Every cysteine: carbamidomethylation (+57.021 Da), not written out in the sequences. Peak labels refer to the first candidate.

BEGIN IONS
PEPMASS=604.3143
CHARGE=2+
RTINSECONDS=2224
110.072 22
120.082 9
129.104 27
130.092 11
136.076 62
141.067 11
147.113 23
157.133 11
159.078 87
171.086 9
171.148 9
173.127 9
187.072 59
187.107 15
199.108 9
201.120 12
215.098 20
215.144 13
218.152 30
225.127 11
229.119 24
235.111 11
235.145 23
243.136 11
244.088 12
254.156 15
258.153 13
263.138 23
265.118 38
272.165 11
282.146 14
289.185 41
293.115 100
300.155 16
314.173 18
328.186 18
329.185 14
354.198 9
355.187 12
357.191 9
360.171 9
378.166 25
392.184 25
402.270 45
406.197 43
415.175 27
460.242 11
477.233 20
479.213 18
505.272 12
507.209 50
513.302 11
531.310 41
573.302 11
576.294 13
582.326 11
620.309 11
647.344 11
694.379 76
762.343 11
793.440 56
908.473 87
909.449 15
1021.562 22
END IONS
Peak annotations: Y immonium at 136.076; y1+ at 147.113; a2+ at 159.078; b2+ at 187.072; y2-NH3+ at 201.120; y2+ at 218.152; int. LD at 229.119; int. VY-CO at 235.145; int. EL at 243.136; int. VY at 263.138; int. YE-CO at 265.118; a3+ at 272.165; b3-H2O+ at 282.146; y3+ at 289.185; int. YE at 293.115; b3+ at 300.155; int. ELA at 314.173; int. LDV at 328.186; int. DVY at 378.166; int. VYE at 392.184; y4+ at 402.270; int. YEL at 406.197; b4+ at 415.175; int. YELA at 477.233; int. DVYE at 507.209; y5-H2O+ at 513.302; y5+ at 531.310; y6+ at 694.379; y7+ at 793.440; y8+ at 908.473; y9+ at 1021.562
Likeliest peptide: DALDVYELAAK
Chance of being right: 0.99
Other possibilities: nothing close
Formula: C54H86N12O19
Intensity explained: 73%
Cleavages seen: 9 of 10
Protein's organism: Oryctolagus cuniculus
Neutral mass: 1206.614 Da

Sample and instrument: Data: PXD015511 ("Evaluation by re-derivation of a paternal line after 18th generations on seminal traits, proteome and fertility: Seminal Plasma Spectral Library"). In terms of species, the sample is from Oryctolagus cuniculus. Proteins were proteolysed with trypsin. Acquired on TripleTOF 5600.